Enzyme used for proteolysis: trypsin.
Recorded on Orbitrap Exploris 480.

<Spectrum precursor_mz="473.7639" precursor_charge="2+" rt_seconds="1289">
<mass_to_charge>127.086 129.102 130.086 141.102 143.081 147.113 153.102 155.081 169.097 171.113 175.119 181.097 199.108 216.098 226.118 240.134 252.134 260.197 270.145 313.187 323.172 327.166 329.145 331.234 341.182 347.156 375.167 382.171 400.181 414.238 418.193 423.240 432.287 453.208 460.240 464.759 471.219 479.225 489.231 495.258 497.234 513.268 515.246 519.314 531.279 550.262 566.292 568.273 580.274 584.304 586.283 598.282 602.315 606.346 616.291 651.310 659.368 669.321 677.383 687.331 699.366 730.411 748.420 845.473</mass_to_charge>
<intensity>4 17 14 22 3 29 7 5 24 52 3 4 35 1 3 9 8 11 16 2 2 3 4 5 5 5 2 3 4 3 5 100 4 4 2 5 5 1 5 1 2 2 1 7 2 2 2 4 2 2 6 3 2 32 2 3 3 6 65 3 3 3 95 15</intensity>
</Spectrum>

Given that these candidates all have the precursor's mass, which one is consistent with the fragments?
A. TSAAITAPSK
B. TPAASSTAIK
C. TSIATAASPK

TPAASSTAIK, option B. Matched b and y ions per candidate: 3 for A, 15 for B and 3 for C.

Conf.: 99%
Annotated peaks: 129.102: y1-H2O, 130.086: y1-NH3, 141.102: PA-CO internal, 143.081: AA internal, 147.113: y1, 169.097: PA internal, 171.113: a2, 181.097: b2-H2O, 199.108: b2, 240.134: PAA internal, 252.134: b3-H2O, 260.197: y2, 270.145: b3, 313.187: a4, 323.172: b4-H2O, 327.166: PAAS internal, 331.234: y3, 341.182: b4, 347.156: ASST internal, 414.238: y9-H2O++, 423.240: y9++, 464.759: parent-H2O++, 497.234: b6-H2O, 515.246: b6, 519.314: y5, 598.282: b7-H2O, 606.346: y6, 616.291: b7, 659.368: y7-H2O, 669.321: b8-H2O, 677.383: y7, 687.331: b8, 730.411: y8-H2O, 748.420: y8, 845.473: y9